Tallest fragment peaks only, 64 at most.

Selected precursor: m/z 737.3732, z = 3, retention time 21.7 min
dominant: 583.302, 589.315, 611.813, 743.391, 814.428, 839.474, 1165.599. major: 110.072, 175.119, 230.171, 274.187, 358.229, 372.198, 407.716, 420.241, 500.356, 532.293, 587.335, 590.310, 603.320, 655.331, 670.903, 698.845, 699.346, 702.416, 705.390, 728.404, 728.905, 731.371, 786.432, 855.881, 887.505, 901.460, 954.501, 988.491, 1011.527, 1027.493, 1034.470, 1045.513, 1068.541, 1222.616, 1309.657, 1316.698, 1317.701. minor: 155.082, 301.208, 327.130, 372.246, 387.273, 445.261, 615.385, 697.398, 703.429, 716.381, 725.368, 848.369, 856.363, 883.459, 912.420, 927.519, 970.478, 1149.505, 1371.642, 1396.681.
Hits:
1) [+229.1629]-QSSGPGASSGPGGDHSDLIVR | firm
Formula: C88[13C]4H149N28[15N]O34 | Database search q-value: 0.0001 | Source protein: Elongation factor 1-delta (Eef1d, A0A8I6AQM3) | Location: 409-429 | Organism: Rattus norvegicus | Observed mass: 2209.098 Da | Residues whose order the peaks leave open: P5-G6
Annotation: 175.119 = y1; 274.187 = y2; 387.273 = y3; 500.356 = y4; 615.385 = y5; 702.416 = y6; 839.474 = y7; 420.241 = y7^2+; 954.501 = y8; 1011.527 = y9; 1068.541 = y10; 1165.599 = y11; 583.302 = y11^2+; 1222.616 = y12; 611.813 = y12^2+; 1309.657 = y13; 655.331 = y13^2+; 1396.681 = y14; 698.845 = y14^2+; 358.229 = b1; 445.261 = b2; 532.293 = b3; 589.315 = b4; 743.391 = b6; 814.428 = b7; 901.460 = b8; 988.491 = b9; 1045.513 = b10; 1371.642 = b14; 855.881 = b17^2+; 912.420 = b18^2+; 970.478 = b9-18; 1027.493 = b10-18; 786.432 = a7; 731.371 = prec-18^3+; 155.082 = internal GP; 327.130 = internal PGGD; 110.072 = immonium H; 230.171 = cleaved tag; 699.346 = y14^2+ 13C

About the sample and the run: The sample was obtained from Rattus norvegicus. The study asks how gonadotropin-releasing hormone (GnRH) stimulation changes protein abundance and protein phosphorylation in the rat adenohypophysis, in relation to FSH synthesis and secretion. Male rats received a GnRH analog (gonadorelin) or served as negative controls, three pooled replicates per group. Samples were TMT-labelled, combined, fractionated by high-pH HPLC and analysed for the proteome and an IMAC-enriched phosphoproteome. Sample details: material: adenohypophysis; multiplexed conditions: negative control and GnRH (gonadorelin) treated. The peptides result from digestion with trypsin. MS/MS on Q Exactive HF, fragmentation by HCD.